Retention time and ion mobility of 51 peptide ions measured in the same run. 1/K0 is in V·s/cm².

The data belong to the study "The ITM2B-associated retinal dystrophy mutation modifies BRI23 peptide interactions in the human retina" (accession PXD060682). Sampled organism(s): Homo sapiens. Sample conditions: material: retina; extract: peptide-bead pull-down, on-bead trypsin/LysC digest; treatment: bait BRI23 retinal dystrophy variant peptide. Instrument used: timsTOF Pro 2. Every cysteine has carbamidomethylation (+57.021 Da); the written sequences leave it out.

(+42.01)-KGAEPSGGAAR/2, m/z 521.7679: 7.3 min, 1/K0 0.835
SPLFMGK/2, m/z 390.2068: 19.7 min, 1/K0 0.750
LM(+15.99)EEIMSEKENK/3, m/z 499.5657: 17.0 min, 1/K0 0.810
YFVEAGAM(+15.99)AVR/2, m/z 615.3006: 19.0 min, 1/K0 0.915
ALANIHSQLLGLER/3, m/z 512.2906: 29.6 min, 1/K0 0.801
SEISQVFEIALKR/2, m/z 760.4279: 38.9 min, 1/K0 1.071
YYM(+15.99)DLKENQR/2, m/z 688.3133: 14.9 min, 1/K0 0.996
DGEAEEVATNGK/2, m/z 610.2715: 7.9 min, 1/K0 0.897
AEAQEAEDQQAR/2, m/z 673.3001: 5.5 min, 1/K0 0.917
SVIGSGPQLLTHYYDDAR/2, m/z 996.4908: 32.4 min, 1/K0 1.238
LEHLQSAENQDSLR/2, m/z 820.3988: 12.0 min, 1/K0 1.055
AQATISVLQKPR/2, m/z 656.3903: 16.6 min, 1/K0 1.006
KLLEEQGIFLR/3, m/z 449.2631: 28.7 min, 1/K0 0.764
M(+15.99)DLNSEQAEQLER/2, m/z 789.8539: 15.2 min, 1/K0 1.004
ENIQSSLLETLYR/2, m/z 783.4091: 38.9 min, 1/K0 1.054
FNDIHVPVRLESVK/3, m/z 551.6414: 26.2 min, 1/K0 0.864
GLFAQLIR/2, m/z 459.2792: 35.4 min, 1/K0 0.822
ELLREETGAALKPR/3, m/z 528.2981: 15.1 min, 1/K0 0.860
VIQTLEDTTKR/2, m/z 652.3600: 11.9 min, 1/K0 0.987
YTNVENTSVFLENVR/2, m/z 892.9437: 32.5 min, 1/K0 1.106
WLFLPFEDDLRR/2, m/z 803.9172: 42.2 min, 1/K0 1.079
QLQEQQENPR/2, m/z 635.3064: 6.5 min, 1/K0 0.932
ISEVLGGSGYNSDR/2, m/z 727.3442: 16.4 min, 1/K0 0.977
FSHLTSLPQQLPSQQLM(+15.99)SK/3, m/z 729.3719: 30.7 min, 1/K0 0.930
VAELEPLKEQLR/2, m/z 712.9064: 23.0 min, 1/K0 1.047
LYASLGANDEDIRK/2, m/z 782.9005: 17.4 min, 1/K0 1.101
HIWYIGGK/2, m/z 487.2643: 20.6 min, 1/K0 0.847
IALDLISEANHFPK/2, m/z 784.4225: 35.0 min, 1/K0 1.132
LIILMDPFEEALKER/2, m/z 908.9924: 42.1 min, 1/K0 1.200
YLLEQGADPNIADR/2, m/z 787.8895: 24.5 min, 1/K0 1.053
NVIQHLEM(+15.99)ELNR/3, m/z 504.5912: 33.8 min, 1/K0 0.752
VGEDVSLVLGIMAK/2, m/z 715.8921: 41.9 min, 1/K0 1.008
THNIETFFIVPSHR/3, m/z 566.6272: 30.5 min, 1/K0 0.868
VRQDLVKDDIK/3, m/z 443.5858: 10.6 min, 1/K0 0.811
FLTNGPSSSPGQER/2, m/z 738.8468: 13.4 min, 1/K0 0.990
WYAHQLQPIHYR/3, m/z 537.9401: 19.6 min, 1/K0 0.832
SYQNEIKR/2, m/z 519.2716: 7.3 min, 1/K0 0.847
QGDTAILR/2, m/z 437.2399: 11.9 min, 1/K0 0.764
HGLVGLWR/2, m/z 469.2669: 25.0 min, 1/K0 0.827
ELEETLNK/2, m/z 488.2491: 11.1 min, 1/K0 0.820
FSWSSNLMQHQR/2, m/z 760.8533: 26.4 min, 1/K0 1.097
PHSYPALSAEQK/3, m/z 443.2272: 11.6 min, 1/K0 0.770
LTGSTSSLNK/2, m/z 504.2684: 7.4 min, 1/K0 0.812
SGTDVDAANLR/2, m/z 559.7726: 12.2 min, 1/K0 0.895
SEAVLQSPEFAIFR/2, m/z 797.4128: 38.8 min, 1/K0 1.049
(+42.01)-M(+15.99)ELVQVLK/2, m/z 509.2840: 36.7 min, 1/K0 0.853
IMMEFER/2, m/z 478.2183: 23.6 min, 1/K0 0.824
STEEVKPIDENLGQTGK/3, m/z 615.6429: 15.2 min, 1/K0 0.908
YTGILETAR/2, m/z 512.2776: 18.5 min, 1/K0 0.855
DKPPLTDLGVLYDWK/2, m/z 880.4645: 40.1 min, 1/K0 1.131
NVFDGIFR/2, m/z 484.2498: 34.9 min, 1/K0 0.807